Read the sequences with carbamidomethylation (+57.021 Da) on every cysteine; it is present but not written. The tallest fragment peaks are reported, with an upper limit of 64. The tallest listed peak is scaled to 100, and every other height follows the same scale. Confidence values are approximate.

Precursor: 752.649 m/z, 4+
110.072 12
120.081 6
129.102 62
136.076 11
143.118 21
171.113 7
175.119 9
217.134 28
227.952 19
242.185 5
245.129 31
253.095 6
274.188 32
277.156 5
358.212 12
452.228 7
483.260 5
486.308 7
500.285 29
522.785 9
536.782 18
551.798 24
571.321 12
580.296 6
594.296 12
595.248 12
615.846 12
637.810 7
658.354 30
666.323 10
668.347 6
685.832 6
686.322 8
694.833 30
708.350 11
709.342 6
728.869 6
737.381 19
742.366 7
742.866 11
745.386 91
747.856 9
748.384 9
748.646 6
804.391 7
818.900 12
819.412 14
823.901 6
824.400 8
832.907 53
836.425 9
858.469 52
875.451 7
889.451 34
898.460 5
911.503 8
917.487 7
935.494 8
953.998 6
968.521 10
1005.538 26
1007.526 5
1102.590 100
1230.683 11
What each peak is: immonium H at 110.07 | immonium F at 120.08 | immonium Y at 136.08 | a2 at 143.12 | b2 at 171.11 | y1 at 175.12 | int PF-CO at 217.13 | int LK at 242.19 | int PF at 245.13 | int DH at 253.10 | y2 at 274.19 | y5-H2O 2+ at 277.16 | int PFL at 358.21 | y4-NH3 at 483.26 | int IKPF at 486.31 | y4 at 500.29 | b10 2+ at 536.78 | y10 2+ at 551.80 | y5 at 571.32 | b11 2+ at 594.30 | b6 at 595.25 | y11 2+ at 615.85 | b12 2+ at 637.81 | y6 at 658.35 | b18 3+ at 668.35 | b13-H2O 2+ at 685.83 | b13-NH3 2+ at 686.32 | b13 2+ at 694.83 | b14-H2O 2+ at 742.37 | b14-NH3 2+ at 742.87 | y7 at 745.39 | precursor-NH3 4+ at 748.38 | b15-H2O 2+ at 823.90 | b15-NH3 2+ at 824.40 | b15 2+ at 832.91 | b8 at 836.43 | y8 at 858.47 | b16 2+ at 889.45 | b9-H2O at 917.49 | b9 at 935.49 | y17 2+ at 968.52 | y9 at 1005.54 | y10 at 1102.59 | y11 at 1230.68
Assignment: GLGDHDLKVHDSNIYIKPFLSSAPEVR - near certain
Monoisotopic mass: 3006.5563 Da; Matched intensity: 78%; Cleavages seen: 19 of 26; Order not fixed by the main ion series: G1-L2, G3-D6, L7-K8, I14-Y15, P24-E25

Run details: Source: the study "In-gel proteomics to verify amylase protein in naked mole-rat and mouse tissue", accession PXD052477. The study covers Mus musculus and Heterocephalus glaber. Sample conditions: extract: in-gel tryptic digest. Protease for the digest: trypsin. Spectra from Orbitrap Exploris 480, fragmentation method HCD.